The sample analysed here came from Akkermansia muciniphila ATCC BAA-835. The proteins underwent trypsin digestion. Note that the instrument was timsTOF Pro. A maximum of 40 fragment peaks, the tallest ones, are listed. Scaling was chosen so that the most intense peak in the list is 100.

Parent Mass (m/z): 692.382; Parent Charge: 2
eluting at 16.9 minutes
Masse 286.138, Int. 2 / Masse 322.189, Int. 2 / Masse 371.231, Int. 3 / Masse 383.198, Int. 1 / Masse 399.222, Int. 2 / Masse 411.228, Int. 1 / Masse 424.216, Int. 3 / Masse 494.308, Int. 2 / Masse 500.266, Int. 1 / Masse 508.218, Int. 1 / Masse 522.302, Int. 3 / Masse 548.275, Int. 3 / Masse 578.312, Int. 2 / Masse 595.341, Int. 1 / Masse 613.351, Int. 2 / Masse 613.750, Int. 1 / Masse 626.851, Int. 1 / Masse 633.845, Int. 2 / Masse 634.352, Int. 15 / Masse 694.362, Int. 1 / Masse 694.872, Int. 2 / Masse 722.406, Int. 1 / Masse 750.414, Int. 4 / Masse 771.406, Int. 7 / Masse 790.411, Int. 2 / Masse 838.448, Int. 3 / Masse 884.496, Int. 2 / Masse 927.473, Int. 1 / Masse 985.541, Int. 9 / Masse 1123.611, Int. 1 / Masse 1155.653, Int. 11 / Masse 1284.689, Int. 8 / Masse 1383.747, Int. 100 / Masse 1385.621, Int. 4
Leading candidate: VEGITLHPIYNK
Confidence: 0.99
Modified residues: none
Theoretical neutral mass: 1382.7558 Da
Matched intensity: 84%
Species: Akkermansia muciniphila
Precursor neutral mass: 1382.749 Da
Specificity: one end was not made by the enzyme
Stretches of unproven order: P8-I9, N11-K12
Peak labels: 1383.747 is precursor, 634.352 is y5, 1155.653 is y10, 985.541 is y8, 1284.689 is y11, 771.406 is y6, 750.414 is b7, 424.216 is y3, 286.138 is b3, 399.222 is b4, 613.351 is b6, 633.845 is y11-18^2, 884.496 is y7, 500.266 is b5, 595.341 is b6-18, 1123.611 is b10